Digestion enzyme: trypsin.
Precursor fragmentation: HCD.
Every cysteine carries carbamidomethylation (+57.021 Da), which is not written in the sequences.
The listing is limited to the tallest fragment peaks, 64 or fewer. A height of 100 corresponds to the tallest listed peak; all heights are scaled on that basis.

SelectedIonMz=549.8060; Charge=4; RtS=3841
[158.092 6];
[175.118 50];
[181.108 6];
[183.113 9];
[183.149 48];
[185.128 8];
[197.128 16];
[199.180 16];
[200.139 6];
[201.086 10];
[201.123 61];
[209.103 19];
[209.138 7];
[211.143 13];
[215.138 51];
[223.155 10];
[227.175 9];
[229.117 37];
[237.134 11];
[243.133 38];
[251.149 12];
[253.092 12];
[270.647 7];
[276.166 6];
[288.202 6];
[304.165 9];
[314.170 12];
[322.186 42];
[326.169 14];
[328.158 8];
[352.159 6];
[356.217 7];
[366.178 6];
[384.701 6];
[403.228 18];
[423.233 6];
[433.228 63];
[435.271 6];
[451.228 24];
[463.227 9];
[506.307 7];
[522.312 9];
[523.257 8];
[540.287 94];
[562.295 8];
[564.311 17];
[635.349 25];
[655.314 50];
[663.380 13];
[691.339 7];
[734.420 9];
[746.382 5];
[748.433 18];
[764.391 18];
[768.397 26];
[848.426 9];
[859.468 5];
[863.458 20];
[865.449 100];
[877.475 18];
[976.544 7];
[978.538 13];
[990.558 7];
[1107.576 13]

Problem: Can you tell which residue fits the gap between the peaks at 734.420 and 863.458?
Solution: Delta = 129.038; match: glutamate (E) (residue mass 129.043).

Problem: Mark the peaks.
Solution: 865.449 [y7] | 540.287 [y4] | 433.228 [y7++] | 201.123 [a2] | 215.138 [EI-CO internal] | 655.314 [y5] | 175.118 [y1] | 183.149 [LP-CO internal] | 322.186 [IAH internal] | 243.133 [EI internal] | 229.117 [b2] | 768.397 [y6] | 451.228 [EIAH internal] | 863.458 [b8] | 209.103 [AH internal] | 403.228 [y3] | 199.180 [LI-CO internal] | 326.169 [PID internal] | 211.143 [LP internal] | 978.538 [y8] | 1107.576 [y9] | 663.380 [b6] | 253.092 [DH internal] | 314.170 [EIA internal] | 251.149 [HI internal] | 237.134 [HV internal] | 201.086 [AE internal] | 223.155 [HI-CO internal] | 734.420 [b7] | 227.175 [LI internal] | 463.227 [PIDH internal] | 848.426 [y7-NH3] | 562.295 [PIDHV internal] | 523.257 [y4-NH3] | 185.128 [IA internal] | 328.158 [y5++] | 209.138 [HV-CO internal] | 691.339 [PIDHVE internal] | 976.544 [b9] | 356.217 [ELI internal] | 270.647 [y4++] | 384.701 [y6++] | 435.271 [IAHI internal] | 181.108 [AH-CO internal] | 352.159 [DHV internal] | 158.092 [y1-NH3] | 366.178 [IDH internal]

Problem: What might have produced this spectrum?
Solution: VEIAHIAELIELPIDHVER
Certainty: 99%